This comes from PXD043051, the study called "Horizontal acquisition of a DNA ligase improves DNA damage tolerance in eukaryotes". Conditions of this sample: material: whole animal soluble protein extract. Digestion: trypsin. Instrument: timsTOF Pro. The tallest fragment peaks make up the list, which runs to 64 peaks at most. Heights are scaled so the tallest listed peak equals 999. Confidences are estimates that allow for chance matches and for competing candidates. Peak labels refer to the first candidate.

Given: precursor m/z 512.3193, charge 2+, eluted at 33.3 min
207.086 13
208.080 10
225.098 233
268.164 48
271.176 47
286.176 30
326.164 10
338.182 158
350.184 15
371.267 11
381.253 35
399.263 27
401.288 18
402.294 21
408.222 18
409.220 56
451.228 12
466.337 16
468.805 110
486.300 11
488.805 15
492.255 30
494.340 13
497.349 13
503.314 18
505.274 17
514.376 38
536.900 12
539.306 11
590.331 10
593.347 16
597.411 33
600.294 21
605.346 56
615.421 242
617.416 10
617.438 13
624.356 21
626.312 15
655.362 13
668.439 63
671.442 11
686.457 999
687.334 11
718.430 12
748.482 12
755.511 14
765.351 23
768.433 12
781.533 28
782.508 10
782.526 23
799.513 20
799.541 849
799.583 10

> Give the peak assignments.
b2-H2O = 207.086; b2 = 225.098; internal IAT-H2O = 268.164; y2-NH3 = 271.176; internal IAT = 286.176; b3 = 338.182; internal IATI = 399.263; y3 = 401.288; b4 = 409.220; y8++ = 468.805; b5-H2O = 492.255; y4-NH3 = 497.349; precursor-H2O++ = 503.314; y4 = 514.376; y5-H2O = 597.411; b6-H2O = 605.346; y5 = 615.421; y6 = 686.457; b7-H2O = 718.430; y7-H2O = 781.533; y7-NH3 = 782.508; y7 = 799.541

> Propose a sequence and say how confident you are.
{"SHIATIILR": 0.99}

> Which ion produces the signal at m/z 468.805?
mz=468.805; ion=y8++; description=the last 8 residues (HIATIILR), charge 2+

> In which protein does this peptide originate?
T-complex protein 1 subunit theta (IZO911_LOCUS16412, A0A818HBW4, Adineta steineri), residues 374 to 382 (shared; other genes: 2).

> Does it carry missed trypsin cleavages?
No site was missed.

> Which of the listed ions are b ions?
b2, b3 and b4.